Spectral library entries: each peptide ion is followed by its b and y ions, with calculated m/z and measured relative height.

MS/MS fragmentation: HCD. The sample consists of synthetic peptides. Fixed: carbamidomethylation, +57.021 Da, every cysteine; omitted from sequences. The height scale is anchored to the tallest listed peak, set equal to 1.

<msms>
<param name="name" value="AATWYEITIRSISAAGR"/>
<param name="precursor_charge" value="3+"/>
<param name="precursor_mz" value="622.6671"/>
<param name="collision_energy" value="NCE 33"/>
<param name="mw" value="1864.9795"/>
<mzs>143.081 175.119 244.129 409.236 461.247 465.778 516.301 572.844 574.331 637.365 661.363 718.896 811.936 862.460 897.979</mzs>
<intensities>0.05 0.05 0.04 0.02 0.06 0.02 0.12 0.19 0.01 0.34 0.04 1.00 0.41 0.23 0.03</intensities>
<assignment>"b2" "y1" "b3" "y8++" "y5" "y9++" "y10++" "y11++" "y6" "y12++" "y7" "y13++" "y14++" "y15++" "y16++"</assignment>
</msms>

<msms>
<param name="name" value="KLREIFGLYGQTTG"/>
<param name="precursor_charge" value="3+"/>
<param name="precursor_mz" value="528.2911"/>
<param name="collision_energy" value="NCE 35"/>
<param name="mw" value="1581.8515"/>
<mzs>177.087 242.186 264.169 278.135 320.711 394.245 398.287 422.756 479.298 527.330 560.829 589.340 640.414 653.369 703.893 787.482 844.504 957.588 1120.651 1177.673</mzs>
<intensities>1.00 0.05 0.02 0.07 0.08 0.12 0.04 0.13 0.80 0.06 0.51 0.35 0.13 0.27 0.04 0.11 0.15 0.30 0.08 0.11</intensities>
<assignment>"y2" "b2" "b4++" "y3" "b5++" "b6++" "b3" "b7++" "b8++" "b4" "b9++" "b10++" "b5" "b11++" "b12++" "b6" "b7" "b8" "b9" "b10"</assignment>
</msms>

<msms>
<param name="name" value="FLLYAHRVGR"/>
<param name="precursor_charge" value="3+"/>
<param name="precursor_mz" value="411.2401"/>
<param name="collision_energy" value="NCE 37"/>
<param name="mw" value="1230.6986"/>
<mzs>175.119 232.140 244.159 261.160 312.688 331.209 348.207 429.738 451.256 486.280 542.822 608.344 624.369 695.406 858.469</mzs>
<intensities>0.24 0.07 0.02 0.14 0.14 0.23 0.25 0.61 0.02 1.00 0.24 0.07 0.04 0.07 0.03</intensities>
<assignment>"y1" "y2" "y4++" "b2" "y5++" "y3" "y6++" "y7++" "b7++" "y8++" "y9++" "b5" "y5" "y6" "y7"</assignment>
</msms>

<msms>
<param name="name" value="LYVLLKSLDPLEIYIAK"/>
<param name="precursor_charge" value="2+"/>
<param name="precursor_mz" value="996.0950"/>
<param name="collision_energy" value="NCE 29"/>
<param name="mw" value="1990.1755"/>
<mzs>147.113 218.150 277.155 331.234 376.223 489.307 494.297 602.391 607.381 692.908 695.403 749.450 751.945 808.487 817.518 858.021 930.602 946.561 1045.629 1061.588 1174.672 1261.704 1384.809 1389.799 1497.893 1502.883 1615.967 1660.956</mzs>
<intensities>0.14 0.29 0.60 0.10 1.00 0.68 0.34 0.28 0.14 0.30 0.18 0.11 0.07 0.14 0.19 0.06 0.08 0.77 0.43 0.37 0.20 0.82 0.19 0.64 0.11 0.19 0.08 0.06</intensities>
<assignment>"y1" "y2" "b2" "y3" "b3" "b4" "y4" "b5" "y5" "b12++" "y12++" "b13++" "y13++" "y14++" "b7" "y15++" "b8" "y8" "b9" "y9" "y10" "y11" "b12" "y12" "b13" "y13" "y14" "b14"</assignment>
</msms>

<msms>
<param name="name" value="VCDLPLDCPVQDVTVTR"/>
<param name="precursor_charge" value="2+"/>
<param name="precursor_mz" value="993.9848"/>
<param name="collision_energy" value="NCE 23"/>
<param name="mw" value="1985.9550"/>
<mzs>175.119 260.106 276.167 375.133 375.235 476.283 488.217 575.351 585.270 690.378 698.354 750.380 806.922 813.381 818.437 864.435 917.505 944.451 973.412 1014.558 1169.533 1174.589 1289.615 1297.592 1402.699 1412.618 1499.752 1511.687 1711.803 1727.863</mzs>
<intensities>0.07 0.15 0.30 0.66 0.10 0.19 0.73 0.06 0.06 0.12 0.11 1.00 0.15 0.20 0.13 0.05 0.02 0.04 0.15 0.41 0.04 0.29 0.17 0.03 0.05 0.02 0.74 0.04 0.02 0.02</intensities>
<assignment>"y1" "b2" "y2" "b3" "y3" "y4" "b4" "y5" "b5" "y6" "b6" "y13++" "y14++" "b7" "y7" "y15++" "y8" "y16++" "b8" "y9" "b10" "y10" "y11" "b11" "y12" "b12" "y13" "b13" "b15" "y15"</assignment>
</msms>

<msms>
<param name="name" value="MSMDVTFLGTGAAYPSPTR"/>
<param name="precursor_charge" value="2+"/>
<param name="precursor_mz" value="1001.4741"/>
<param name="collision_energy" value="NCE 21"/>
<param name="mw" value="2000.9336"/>
<mzs>373.219 465.147 557.304 665.263 720.367 791.405 812.332 862.442 919.463 925.416 1020.511 1077.532 1083.485 1190.616 1337.685 1438.733 1445.644</mzs>
<intensities>0.11 0.09 0.78 0.11 0.43 0.20 0.12 0.16 0.22 0.16 0.22 1.00 0.10 0.36 0.27 0.23 0.17</intensities>
<assignment>"y3" "b4" "y5" "b6" "y6" "y7" "b7" "y8" "y9" "b8" "y10" "y11" "b10" "y12" "y13" "y14" "b14"</assignment>
</msms>

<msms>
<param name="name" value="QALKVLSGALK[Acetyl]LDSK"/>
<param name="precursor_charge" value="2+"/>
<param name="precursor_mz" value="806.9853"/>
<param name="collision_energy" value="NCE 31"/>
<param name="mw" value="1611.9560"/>
<mzs>147.113 200.103 234.145 313.187 349.172 441.282 462.256 540.350 632.361 650.895 653.434 745.445 873.504 960.536 1073.620 1172.688 1300.783</mzs>
<intensities>0.22 0.26 0.29 0.46 0.21 0.06 0.25 0.10 0.11 0.08 0.06 0.08 0.35 0.62 1.00 0.71 0.27</intensities>
<assignment>"y1" "b2" "y2" "b3" "y3" "b4" "y4" "b5" "y5" "y12++" "b6" "y6" "y8" "y9" "y10" "y11" "y12"</assignment>
</msms>

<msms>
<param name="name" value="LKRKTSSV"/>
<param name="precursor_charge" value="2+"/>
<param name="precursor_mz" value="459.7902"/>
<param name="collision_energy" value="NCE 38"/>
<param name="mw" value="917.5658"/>
<mzs>118.086 205.118 242.186 357.735 398.287 401.251 403.248 526.382 677.394 805.489</mzs>
<intensities>0.66 1.00 0.19 0.40 0.28 0.45 0.17 0.58 0.72 0.64</intensities>
<assignment>"y1" "y2" "b2" "b6++" "b3" "b7++" "y7++" "b4" "y6" "y7"</assignment>
</msms>

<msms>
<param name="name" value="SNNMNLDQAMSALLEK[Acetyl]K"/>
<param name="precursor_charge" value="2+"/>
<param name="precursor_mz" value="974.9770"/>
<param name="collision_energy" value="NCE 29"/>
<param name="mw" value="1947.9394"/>
<mzs>147.113 202.082 316.125 317.218 446.261 447.166 559.345 672.429 674.293 830.498 961.539 1032.576 1160.634 1275.661 1388.745 1502.788</mzs>
<intensities>0.11 0.54 0.51 0.57 0.38 0.11 0.40 0.38 0.15 0.52 0.42 0.60 0.35 1.00 0.45 0.58</intensities>
<assignment>"y1" "b2" "b3" "y2" "y3" "b4" "y4" "y5" "b6" "y7" "y8" "y9" "y10" "y11" "y12" "y13"</assignment>
</msms>

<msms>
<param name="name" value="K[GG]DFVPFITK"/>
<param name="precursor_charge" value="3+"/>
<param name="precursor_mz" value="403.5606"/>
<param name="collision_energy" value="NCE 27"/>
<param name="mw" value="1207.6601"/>
<mzs>147.113 248.160 303.186 358.172 361.245 505.241 508.313 604.309 605.366 704.434</mzs>
<intensities>0.05 0.17 0.42 0.20 0.17 0.93 0.18 0.11 1.00 0.03</intensities>
<assignment>"y1" "y2" "y5++" "b2" "y3" "b3" "y4" "b4" "y5" "y6"</assignment>
</msms>

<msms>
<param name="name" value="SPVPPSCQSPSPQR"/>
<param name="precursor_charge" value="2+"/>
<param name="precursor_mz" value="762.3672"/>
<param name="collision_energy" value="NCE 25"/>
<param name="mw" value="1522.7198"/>
<mzs>185.092 284.160 381.213 572.264 620.791 670.325 1143.521 1240.574</mzs>
<intensities>0.03 0.07 0.02 0.01 1.00 0.06 0.05 0.15</intensities>
<assignment>"b2" "b3" "b4" "y10++" "y11++" "y12++" "y10" "y11"</assignment>
</msms>

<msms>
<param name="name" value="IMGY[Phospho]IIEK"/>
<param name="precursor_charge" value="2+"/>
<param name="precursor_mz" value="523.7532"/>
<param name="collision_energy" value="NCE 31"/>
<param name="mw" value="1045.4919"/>
<mzs>147.113 245.132 276.155 389.239 467.211 502.324 545.183 658.267 745.353 802.375 933.415</mzs>
<intensities>0.08 0.12 0.10 0.11 0.08 0.05 0.12 0.08 0.04 1.00 0.60</intensities>
<assignment>"y1" "b2" "y2" "y3" "y7++" "y4" "b4" "b5" "y5" "y6" "y7"</assignment>
</msms>

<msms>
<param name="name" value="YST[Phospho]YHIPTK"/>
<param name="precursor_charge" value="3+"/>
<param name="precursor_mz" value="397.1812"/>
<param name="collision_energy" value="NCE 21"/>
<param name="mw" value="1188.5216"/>
<mzs>147.113 173.110 229.652 248.160 251.103 298.182 345.213 366.623 379.713 423.165 432.117 458.297 470.220 513.736 595.356 732.239 758.420</mzs>
<intensities>0.25 0.06 0.04 0.12 0.10 0.11 1.00 0.23 0.24 0.07 0.03 0.28 0.08 0.83 0.17 0.35 0.13</intensities>
<assignment>"y1" "y3++" "y4++" "y2" "b2" "y5++" "y3" "b5++" "y6++" "b6++" "b3" "y4" "y7++" "y8++" "y5" "b5" "y6"</assignment>
</msms>